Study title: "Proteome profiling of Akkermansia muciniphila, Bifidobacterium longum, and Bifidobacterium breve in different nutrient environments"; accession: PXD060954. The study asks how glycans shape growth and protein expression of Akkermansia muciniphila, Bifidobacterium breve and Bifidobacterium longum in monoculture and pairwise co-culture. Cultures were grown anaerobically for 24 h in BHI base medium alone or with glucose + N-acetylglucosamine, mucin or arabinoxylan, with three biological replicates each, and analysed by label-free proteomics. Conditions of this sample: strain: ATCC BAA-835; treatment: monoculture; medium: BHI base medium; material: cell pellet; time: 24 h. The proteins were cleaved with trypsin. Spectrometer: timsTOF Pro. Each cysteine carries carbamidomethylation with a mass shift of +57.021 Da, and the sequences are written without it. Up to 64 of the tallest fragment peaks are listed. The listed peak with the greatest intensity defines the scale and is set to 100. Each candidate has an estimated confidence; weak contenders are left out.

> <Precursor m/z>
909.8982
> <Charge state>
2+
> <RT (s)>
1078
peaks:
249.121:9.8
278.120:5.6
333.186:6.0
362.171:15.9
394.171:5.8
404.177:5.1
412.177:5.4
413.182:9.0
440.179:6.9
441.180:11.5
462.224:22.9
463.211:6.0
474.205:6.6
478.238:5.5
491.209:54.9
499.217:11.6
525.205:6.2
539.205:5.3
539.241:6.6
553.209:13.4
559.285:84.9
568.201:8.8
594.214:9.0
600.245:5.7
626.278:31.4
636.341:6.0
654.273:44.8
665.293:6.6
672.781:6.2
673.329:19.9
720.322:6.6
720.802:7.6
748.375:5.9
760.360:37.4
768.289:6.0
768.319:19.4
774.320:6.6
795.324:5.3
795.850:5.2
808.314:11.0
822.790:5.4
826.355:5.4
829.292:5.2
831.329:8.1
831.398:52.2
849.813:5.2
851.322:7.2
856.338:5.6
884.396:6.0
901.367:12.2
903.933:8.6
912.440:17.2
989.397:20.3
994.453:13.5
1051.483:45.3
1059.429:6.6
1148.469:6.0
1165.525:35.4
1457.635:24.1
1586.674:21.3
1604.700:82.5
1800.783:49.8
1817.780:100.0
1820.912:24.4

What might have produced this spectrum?
  DVFEYNGYASNPEWK (secure)

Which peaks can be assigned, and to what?
y4 (559.285); y5 (673.329); y6 (760.360); y7 (831.398); y8 (994.453); y9 (1051.483); y10 (1165.525); y12 (1457.635); y13 (1604.700); b3 (362.171); b4 (491.209); b5 (654.273); b6 (768.319); b9 (1059.429); y12-H2O²⁺ (720.322); y12-NH3²⁺ (720.802); y13-H2O (1586.674); b7-NH3 (808.314); a5 (626.278); PEW internal (413.182); FEY internal (440.179)

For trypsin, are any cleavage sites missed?
Zero missed sites.

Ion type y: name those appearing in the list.
y4, y5, y6, y7, y8, y9, y10, y12 and y13.

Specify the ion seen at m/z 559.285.
m/z 559.285 is identified as y4, representing the last 4 residues (PEWK), charge 1+.

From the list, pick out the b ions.
b3, b4, b5, b6 and b9.